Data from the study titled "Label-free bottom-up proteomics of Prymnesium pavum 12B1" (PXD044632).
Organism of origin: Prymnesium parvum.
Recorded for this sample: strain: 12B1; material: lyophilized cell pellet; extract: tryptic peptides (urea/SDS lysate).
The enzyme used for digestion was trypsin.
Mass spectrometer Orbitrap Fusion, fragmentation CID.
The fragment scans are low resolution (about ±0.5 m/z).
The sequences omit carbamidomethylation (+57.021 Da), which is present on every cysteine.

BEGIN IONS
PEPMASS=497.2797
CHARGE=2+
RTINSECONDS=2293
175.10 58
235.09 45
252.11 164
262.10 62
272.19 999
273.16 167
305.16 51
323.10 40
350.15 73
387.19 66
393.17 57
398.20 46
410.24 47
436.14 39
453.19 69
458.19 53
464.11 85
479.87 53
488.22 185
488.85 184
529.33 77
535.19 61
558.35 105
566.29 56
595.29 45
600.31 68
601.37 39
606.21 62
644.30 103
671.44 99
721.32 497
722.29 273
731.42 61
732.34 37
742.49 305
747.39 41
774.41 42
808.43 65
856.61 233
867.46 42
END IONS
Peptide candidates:
- HNALGNLVR: 0.99
Mods: none
Chemical formula: C42H72N16O12
Calculated mass: 992.5516 Da
Mass error: -6.8 ppm
Share of listed intensity explained: 29%
Bond coverage: 6 of 8
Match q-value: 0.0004
Protein: AAA domain-containing protein (AB1Y20_020639, A0AB34JVR8)
Position in protein: 224-232
Organism: Prymnesium parvum
Precursor neutral mass: 992.545 Da
Ion assignments: 175.10 is y1+ | 235.09 is b2-NH3+ | 252.11 is b2+ | 305.16 is b3-H2O+ | 323.10 is b3+ | 387.19 is y3+ | 436.14 is b4+ | 488.22 is prec-H2O++ | 558.35 is y5+ | 671.44 is y6+ | 742.49 is y7+ | 856.61 is y8+